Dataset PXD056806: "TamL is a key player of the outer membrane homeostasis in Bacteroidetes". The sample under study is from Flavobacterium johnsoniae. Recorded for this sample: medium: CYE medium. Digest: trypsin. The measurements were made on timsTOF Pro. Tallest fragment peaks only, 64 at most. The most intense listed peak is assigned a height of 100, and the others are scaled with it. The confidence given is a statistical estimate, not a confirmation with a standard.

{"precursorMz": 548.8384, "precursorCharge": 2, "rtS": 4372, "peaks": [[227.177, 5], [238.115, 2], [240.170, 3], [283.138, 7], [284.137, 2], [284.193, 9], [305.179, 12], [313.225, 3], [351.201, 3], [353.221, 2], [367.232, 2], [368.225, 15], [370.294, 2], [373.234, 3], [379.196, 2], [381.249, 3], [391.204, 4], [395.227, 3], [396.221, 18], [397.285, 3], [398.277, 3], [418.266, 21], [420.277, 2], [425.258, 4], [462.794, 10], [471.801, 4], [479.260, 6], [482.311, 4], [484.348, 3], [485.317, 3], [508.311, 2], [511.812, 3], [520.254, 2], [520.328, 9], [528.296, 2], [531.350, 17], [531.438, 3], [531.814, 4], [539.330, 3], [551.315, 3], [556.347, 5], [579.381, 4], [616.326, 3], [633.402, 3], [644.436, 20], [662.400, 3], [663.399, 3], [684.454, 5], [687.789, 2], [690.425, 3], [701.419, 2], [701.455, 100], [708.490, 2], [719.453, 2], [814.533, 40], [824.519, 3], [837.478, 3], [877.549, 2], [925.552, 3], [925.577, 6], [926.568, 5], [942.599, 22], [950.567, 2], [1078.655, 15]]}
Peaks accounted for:
305.18	y3 +SAK
418.27	y4 +L
531.35	y5 +L
644.44	y6 +I
701.46	y7 +G
814.53	y8 +L
942.60	y9 +Q
471.80	y9 2+
520.33	y10 2+ +P
283.14	b3 +GPQ
396.22	b4 +L
950.57	b10
925.58	y9-NH3
462.79	y9-H2O 2+
511.81	y10-NH3 2+
379.20	b4-NH3
227.18	internal IL
Assignment: GPQLGILLSAK 90%; GPQIGILLSAK 10%
The sequence fits with Ile and with Leu.
Calculated mass: 1095.6652 Da; Error: -2.7 ppm; Explained intensity: 63%; Bonds covered: 9 of 10; Organism: Flavobacterium johnsoniae; Precursor neutral mass: 1095.662 Da; Peptide ends: one end was not made by the enzyme; Stretches of unproven order: S9-A10